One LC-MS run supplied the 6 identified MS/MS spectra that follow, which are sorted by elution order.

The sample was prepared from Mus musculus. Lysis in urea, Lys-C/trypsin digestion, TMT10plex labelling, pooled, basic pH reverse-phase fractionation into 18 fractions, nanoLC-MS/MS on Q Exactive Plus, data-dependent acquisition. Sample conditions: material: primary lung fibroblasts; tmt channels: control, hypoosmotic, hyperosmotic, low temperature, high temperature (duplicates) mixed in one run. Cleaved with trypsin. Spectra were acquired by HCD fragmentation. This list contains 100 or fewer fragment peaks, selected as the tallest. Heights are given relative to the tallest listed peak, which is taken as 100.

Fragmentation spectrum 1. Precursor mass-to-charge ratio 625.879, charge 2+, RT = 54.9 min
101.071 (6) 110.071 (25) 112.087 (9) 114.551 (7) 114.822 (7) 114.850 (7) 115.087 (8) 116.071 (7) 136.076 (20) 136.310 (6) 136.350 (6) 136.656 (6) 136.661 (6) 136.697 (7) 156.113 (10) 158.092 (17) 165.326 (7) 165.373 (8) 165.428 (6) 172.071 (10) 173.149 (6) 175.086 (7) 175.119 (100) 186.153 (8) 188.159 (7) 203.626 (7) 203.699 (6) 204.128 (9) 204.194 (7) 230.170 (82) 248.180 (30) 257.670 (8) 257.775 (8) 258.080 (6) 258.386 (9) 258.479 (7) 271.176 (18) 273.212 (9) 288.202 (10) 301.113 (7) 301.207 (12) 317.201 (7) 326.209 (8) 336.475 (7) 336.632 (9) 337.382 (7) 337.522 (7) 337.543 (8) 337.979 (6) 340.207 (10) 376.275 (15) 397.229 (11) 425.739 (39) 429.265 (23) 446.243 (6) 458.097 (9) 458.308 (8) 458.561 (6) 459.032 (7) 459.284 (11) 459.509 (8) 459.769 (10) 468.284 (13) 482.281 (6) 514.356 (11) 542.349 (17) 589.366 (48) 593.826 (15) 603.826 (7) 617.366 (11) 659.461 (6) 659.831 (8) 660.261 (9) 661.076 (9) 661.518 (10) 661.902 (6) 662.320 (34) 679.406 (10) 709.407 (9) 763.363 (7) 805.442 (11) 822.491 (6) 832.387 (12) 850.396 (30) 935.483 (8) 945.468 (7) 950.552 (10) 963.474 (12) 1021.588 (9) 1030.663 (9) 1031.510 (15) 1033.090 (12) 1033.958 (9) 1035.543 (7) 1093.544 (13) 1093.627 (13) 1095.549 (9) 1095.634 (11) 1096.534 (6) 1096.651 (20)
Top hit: [TMT6plex]-AQIHNGILR - secure, 99%
Neutral mass: 1249.743 Da
Identified fragments:
mz,ion
175.119,y(1)
230.170,cleaved tag
425.739,b(6)^2
110.071,immonium H
429.265,b(2)
271.176,y(2)-NH3
542.349,b(3)
158.092,y(1)-NH3
301.207,b(1)
514.356,a(3)
397.229,b(5)^2
617.366,prec-NH3^2
950.552,y(8)
679.406,b(4)
340.207,b(4)^2
288.202,y(2)
112.087,immonium R-NH3
709.407,y(6)
273.212,a(1)
458.308,y(4)
101.071,immonium Q
482.281,b(7)^2
822.491,y(7)
Further peaks fit a co-eluting peptide: [TMT6plex]-SETDTSLIR/2 at m/z 625.84, with b(2) 446.243, y(5) 589.366, b(4) 662.320, b(5) 763.363, y(7) 805.442, b(6) 850.396

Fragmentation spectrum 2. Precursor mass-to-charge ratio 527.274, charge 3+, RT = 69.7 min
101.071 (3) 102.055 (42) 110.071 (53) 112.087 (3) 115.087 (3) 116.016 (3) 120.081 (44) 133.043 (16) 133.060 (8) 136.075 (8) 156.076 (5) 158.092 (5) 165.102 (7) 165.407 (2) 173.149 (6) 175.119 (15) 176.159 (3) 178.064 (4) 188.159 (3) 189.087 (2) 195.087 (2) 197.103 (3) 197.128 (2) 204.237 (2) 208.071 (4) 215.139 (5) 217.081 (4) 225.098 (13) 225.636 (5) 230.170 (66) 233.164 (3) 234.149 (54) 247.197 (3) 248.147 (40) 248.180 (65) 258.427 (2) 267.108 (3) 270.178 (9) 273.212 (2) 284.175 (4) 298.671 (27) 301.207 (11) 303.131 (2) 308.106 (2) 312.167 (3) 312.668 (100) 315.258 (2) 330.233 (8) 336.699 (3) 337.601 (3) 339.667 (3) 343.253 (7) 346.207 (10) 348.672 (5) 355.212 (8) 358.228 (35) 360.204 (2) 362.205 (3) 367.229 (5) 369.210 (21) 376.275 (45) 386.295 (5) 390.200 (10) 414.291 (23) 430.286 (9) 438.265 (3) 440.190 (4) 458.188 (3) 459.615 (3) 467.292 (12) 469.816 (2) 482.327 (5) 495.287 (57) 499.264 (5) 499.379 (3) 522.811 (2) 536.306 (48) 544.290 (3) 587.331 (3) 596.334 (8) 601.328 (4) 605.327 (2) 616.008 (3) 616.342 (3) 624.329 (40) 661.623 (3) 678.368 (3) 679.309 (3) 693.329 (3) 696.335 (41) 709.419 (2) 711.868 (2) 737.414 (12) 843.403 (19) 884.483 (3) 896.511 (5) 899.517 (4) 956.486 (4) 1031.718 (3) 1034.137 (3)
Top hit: [TMT6plex]-QHELFC[Carbamidomethyl]C[Carbamidomethyl]K[TMT6plex] - secure, 99%
Neutral mass: 1578.800 Da
Identified fragments:
mz,ion
312.668,b(3)^2
230.170,cleaved tag
495.287,b(2)
110.071,immonium H
536.306,y(2)
376.275,y(1)
120.081,immonium F
102.055,immonium E
696.335,y(3)
624.329,b(3)
248.147,b(2)^2
358.228,b(1)
369.210,b(4)^2
843.403,y(4)
133.043,immonium C(cam)
467.292,a(2)
737.414,b(4)
390.200,internal ELF
330.233,a(1)
596.334,a(3)
348.672,y(3)^2
956.486,y(5)
101.071,immonium Q
679.309,y(3)-NH3
267.108,internal HE
884.483,b(5)
709.419,a(4)
360.204,b(4)-H2O^2
308.106,internal FC[Carbamidomethyl]

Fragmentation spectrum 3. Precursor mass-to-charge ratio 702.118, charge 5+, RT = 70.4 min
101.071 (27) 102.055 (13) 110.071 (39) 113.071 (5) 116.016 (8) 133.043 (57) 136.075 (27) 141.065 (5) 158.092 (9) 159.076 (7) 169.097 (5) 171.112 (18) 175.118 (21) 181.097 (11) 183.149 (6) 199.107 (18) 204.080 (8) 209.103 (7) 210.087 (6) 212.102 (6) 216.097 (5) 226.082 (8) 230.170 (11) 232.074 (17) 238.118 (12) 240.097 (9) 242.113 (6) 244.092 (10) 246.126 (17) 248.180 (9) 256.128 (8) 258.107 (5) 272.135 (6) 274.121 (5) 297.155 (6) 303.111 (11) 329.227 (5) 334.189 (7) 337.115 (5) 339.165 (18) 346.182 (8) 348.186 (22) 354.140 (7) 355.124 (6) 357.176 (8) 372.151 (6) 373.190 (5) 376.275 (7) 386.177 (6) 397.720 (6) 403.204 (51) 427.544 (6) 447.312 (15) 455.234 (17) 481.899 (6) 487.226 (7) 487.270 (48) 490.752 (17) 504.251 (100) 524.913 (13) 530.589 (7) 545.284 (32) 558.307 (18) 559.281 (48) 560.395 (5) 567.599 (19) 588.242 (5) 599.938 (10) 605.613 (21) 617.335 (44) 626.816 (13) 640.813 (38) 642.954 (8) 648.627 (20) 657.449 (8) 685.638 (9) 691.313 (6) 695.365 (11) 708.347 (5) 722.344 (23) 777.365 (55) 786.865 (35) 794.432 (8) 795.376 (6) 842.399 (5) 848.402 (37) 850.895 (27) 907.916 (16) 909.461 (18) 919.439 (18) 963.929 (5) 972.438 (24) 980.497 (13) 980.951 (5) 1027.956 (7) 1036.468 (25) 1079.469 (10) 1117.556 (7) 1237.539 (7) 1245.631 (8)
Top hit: [TMT6plex]-AADAHVDAHYYEQNEQPTGTC[Carbamidomethyl]AAC[Carbamidomethyl]ITGGNR - secure, 99%
Neutral mass: 3505.554 Da
Identified fragments:
mz,ion
504.251,y(5)
133.043,immonium C(cam)
777.365,y(7)
403.204,y(4)
559.281,b(9)^2
487.270,b(3)
617.335,y(6)
110.071,immonium H
640.813,b(10)^2
848.402,y(8)
786.865,b(12)^2
136.075,immonium Y
850.895,b(13)^2
101.071,immonium Q
1036.468,b(16)^2
972.438,b(15)^2
722.344,b(11)^2
348.186,b(5)^2
175.118,y(1)
605.613,b(14)^3
648.627,b(15)^3
567.599,b(13)^3
919.439,y(9)
171.112,internal PT-CO
199.107,internal PT
558.307,b(4)
909.461,b(7)
490.752,b(8)^2
246.126,internal C[Carbamidomethyl]I-CO
455.234,b(7)^2
232.074,internal C[Carbamidomethyl]A
907.916,b(14)^2
980.497,b(8)
102.055,immonium E
524.913,b(12)^3
238.118,internal PTG-H2O
695.365,b(5)
230.170,cleaved tag
181.097,internal PT-H2O
303.111,internal C[Carbamidomethyl]AA
244.092,internal NE
1079.469,y(10)
158.092,y(1)-NH3
240.097,internal EQ-H2O
204.080,internal C[Carbamidomethyl]A-CO
357.176,internal PTGT
346.182,y(3)
226.082,internal NE-H2O
256.128,internal PTG
794.432,b(6)
487.226,y(5)-NH3
1237.539,y(12)
159.076,internal TG
354.140,internal EQN-H2O
1027.956,b(16)-NH3^2
209.103,internal AH
1117.556,b(9)
427.544,b(10)^3
372.151,internal EQN
691.313,b(16)^3
272.135,y(2)-NH3
481.899,b(11)^3
397.720,b(6)^2
386.177,y(4)-NH3
258.107,internal EQ
588.242,internal PTGTC[Carbamidomethyl]A
141.065,internal TG-H2O
216.097,internal TGG
373.190,b(9)^3
963.929,b(15)-NH3^2
274.121,internal C[Carbamidomethyl]I

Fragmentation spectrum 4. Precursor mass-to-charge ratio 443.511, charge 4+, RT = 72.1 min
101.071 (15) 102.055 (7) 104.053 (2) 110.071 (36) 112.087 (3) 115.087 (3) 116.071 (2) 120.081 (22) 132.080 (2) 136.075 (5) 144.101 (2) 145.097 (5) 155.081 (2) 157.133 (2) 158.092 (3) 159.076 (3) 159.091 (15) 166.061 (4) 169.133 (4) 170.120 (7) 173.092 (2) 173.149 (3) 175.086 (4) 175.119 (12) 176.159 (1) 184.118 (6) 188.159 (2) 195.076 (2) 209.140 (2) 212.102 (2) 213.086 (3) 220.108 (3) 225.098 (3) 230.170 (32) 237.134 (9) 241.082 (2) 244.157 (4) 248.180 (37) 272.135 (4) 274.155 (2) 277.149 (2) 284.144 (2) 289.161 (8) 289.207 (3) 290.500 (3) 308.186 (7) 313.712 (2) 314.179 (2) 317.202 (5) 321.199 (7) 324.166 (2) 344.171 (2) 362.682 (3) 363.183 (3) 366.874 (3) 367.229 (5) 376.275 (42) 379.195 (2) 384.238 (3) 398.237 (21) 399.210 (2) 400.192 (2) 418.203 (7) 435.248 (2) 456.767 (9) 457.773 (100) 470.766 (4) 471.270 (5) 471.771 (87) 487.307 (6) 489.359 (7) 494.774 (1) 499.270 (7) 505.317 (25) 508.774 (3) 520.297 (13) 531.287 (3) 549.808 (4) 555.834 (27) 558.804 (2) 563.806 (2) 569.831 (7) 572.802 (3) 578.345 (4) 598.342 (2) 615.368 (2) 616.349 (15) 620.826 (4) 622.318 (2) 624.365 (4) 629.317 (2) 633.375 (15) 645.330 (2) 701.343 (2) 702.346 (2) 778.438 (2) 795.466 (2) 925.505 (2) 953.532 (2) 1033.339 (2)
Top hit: [TMT6plex]-SPARPGFPVQEK[TMT6plex] - secure, 99%
Neutral mass: 1770.015 Da
Identified fragments:
mz,ion
471.771,b(7)^2
376.275,y(1)
230.170,cleaved tag
505.317,y(2)
120.081,immonium F
398.237,b(6)^2
101.071,immonium Q
633.375,y(3)
616.349,y(3)-NH3
520.297,b(8)^2
308.186,y(3)-H2O^2
569.831,b(9)^2
102.055,immonium E
321.199,b(4)^2
487.307,y(2)-H2O
317.202,b(1)
624.365,b(4)-NH3
244.157,y(2)-H2O^2
289.207,a(1)
112.087,immonium R-NH3
615.368,y(3)-H2O
778.438,b(6)-NH3
925.505,b(7)-NH3
795.466,b(6)

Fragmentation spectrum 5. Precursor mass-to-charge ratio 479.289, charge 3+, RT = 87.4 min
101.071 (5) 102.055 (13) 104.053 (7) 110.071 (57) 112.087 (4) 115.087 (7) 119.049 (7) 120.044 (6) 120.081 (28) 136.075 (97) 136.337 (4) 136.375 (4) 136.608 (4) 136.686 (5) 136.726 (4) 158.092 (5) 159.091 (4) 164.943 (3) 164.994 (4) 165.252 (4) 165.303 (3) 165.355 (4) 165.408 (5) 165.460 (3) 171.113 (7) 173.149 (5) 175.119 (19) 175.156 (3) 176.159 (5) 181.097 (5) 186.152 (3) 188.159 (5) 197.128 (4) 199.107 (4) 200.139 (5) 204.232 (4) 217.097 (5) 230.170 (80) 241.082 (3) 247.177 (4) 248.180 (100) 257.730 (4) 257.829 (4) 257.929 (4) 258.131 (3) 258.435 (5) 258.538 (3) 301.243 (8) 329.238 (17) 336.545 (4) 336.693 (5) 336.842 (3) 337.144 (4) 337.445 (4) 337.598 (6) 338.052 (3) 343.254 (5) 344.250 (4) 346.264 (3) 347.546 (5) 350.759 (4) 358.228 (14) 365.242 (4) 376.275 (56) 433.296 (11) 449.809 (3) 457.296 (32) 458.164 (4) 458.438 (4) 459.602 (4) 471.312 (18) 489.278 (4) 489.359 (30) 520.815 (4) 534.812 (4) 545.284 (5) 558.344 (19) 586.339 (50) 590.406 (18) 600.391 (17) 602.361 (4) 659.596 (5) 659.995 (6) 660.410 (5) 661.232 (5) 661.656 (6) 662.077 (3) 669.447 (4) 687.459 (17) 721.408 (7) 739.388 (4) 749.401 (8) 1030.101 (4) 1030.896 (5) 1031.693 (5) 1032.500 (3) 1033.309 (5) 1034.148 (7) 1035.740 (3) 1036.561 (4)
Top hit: [TMT6plex]-VQEYPTLK[TMT6plex] - secure, 99%
Neutral mass: 1434.845 Da
Identified fragments:
mz,ion
136.075,immonium Y
230.170,cleaved tag
376.275,y(1)
586.339,b(3)
457.296,b(2)
489.359,y(2)
558.344,a(3)
590.406,y(3)
329.238,b(1)
687.459,y(4)
102.055,immonium E
749.401,b(4)
301.243,a(1)
721.408,a(4)
101.071,immonium Q
669.447,y(4)-H2O

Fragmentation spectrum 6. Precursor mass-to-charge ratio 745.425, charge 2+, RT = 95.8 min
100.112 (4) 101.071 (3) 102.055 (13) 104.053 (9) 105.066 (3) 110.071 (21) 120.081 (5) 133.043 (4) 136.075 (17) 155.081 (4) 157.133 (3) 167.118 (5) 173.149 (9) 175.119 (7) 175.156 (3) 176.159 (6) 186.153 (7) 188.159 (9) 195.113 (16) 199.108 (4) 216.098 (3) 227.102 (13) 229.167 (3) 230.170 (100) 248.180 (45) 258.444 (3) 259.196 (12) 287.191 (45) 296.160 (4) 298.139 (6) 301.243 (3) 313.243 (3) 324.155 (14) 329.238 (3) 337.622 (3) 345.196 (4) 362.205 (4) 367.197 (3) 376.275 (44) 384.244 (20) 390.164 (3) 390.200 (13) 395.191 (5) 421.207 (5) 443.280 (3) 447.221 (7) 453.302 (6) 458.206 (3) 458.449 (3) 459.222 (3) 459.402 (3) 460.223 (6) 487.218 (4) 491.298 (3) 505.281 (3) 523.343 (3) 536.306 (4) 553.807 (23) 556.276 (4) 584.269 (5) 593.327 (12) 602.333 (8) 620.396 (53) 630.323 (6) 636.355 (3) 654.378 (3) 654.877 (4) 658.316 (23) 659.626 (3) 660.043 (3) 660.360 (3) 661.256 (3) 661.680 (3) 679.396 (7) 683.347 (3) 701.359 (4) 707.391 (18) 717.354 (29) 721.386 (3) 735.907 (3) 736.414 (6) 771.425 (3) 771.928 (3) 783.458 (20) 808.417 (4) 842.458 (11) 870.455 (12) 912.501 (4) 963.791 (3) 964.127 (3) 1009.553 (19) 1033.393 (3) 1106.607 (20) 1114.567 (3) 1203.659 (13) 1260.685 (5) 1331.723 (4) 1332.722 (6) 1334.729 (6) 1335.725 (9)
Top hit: [TMT6plex]-GPPPEYPFK[TMT6plex] - secure, 99%
Neutral mass: 1488.835 Da
Identified fragments:
mz,ion
230.170,cleaved tag
620.396,y(3)
287.191,b(1)
376.275,y(1)
553.807,y(7)^2
384.244,b(2)
783.458,y(4)
1106.607,y(7)
1009.553,y(6)
707.391,b(5)
136.075,immonium Y
324.155,internal PPE
1203.659,y(8)
102.055,immonium E
870.455,b(6)
259.196,a(1)
593.327,y(8)-H2O^2
842.458,a(6)
602.333,y(8)^2
679.396,a(5)
453.302,a(3)
736.414,prec-H2O^2
584.269,internal PPPEY
421.207,internal PPPE
120.081,immonium F
912.501,y(5)
487.218,internal PPEY
523.343,y(2)
390.164,internal PEY
1114.567,b(8)
505.281,y(6)^2